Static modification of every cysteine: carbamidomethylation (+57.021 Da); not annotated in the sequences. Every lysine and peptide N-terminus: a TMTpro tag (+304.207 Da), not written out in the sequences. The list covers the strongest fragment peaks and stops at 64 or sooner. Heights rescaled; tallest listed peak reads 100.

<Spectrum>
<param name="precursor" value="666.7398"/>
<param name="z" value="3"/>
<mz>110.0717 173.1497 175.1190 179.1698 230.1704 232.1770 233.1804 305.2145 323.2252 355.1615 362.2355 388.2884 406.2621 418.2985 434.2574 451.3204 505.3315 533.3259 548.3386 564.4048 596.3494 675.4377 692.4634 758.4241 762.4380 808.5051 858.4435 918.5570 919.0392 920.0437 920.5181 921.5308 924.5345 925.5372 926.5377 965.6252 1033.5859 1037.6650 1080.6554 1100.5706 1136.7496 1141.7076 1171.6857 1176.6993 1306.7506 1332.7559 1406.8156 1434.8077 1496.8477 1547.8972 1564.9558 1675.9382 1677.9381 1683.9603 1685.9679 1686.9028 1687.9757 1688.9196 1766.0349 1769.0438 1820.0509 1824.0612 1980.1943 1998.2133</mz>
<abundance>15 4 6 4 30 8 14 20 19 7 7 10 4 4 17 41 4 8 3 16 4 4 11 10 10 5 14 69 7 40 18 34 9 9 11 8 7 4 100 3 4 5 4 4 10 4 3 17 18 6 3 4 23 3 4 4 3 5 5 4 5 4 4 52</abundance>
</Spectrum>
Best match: EVKDPEQIK (confident, 99%)
Theoretical neutral mass: 1997.1979 Da; Cleavages seen: 7 of 8; Protein match: Electron transfer flavoprotein regulatory factor 1 (ETFRF1, A0A9F2NW73); Protein's organism: Python bivittatus; Observed mass: 1997.198 Da
Fragment annotation: b4 = 1080.6554 | y5 = 918.5570 | parent = 1998.2133 | y1 = 451.3204 | tag ion = 305.2145 | b1 = 434.2574 | b7 = 1434.8077 | y2 = 564.4048 | y3 = 692.4634 | b6 = 1306.7506 | b2 = 533.3259 | b3 = 965.6252 | y6 = 1033.5859 | int(PEQ) = 355.1615 | b8 = 1547.8972 | a2 = 505.3315 | a1 = 406.2621 | y3-NH3 = 675.4377 | y8 = 1564.9558 | a7 = 1406.8156

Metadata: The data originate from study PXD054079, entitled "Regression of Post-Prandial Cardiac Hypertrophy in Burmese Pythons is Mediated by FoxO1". Taxonomy: Python bivittatus. Sample conditions: material: heart ventricle tissue; mixed: pooled feeding timepoints (TMT multiplex). Proteins were proteolysed with trypsin. Mass spectrometer: Q Exactive HF-X. These are deconvoluted peaks, so an ion of higher charge, the precursor included, can appear at its 1+ m/z.